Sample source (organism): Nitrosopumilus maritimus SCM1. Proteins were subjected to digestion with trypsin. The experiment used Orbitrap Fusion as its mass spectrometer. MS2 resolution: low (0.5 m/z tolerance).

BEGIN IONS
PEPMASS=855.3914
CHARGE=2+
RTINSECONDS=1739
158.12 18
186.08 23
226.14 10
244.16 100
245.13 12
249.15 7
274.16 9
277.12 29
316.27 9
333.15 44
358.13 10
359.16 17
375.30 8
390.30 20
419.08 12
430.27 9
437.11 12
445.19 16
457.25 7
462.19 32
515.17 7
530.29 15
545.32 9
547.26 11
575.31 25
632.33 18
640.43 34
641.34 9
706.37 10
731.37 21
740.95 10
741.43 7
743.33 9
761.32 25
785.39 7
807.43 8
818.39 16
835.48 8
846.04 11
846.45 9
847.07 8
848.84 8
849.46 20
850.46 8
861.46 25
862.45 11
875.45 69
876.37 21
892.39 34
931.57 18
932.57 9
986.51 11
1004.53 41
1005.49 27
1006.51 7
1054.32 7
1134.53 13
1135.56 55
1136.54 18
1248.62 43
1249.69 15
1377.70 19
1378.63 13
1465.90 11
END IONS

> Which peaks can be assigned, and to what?
244.16 is y_2, 359.16 is y_3, 545.32 is y_5, 731.37 is y_7, 875.45 is y_9, 1004.53 is y_10, 1135.56 is y_11, 1248.62 is y_12, 1377.70 is y_13, 186.08 is b_2, 333.15 is b_3, 462.19 is b_4, 575.31 is b_5, 706.37 is b_6, 835.48 is b_7, 892.39 is b_8, 226.14 is y_2-H2O, 986.51 is y_10-H2O, 316.27 is b_3-NH3, 445.19 is b_4-NH3, 158.12 is a_2, 547.26 is a_5, 807.43 is a_7, 818.39 is y_8 or b_7-NH3, 846.45 is precursor-H2O^2+, 876.37 is y_9 iso1, 1005.49 is y_10 iso1, 1136.54 is y_11 iso1, 1249.69 is y_12 iso1, 1378.63 is y_13 iso1

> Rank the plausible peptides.
NAFELMEGSGESVDPK
Assignment confidence: confident

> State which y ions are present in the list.
y2, y3, y5, y7, y9, y10, y11, y12 and y13.

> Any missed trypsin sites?
None were missed.

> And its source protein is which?
Alpha/beta hydrolase fold (Nmar_0994, A9A3F8), residues 167 to 182.

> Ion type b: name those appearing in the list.
b2, b3, b4, b5, b6, b7 and b8.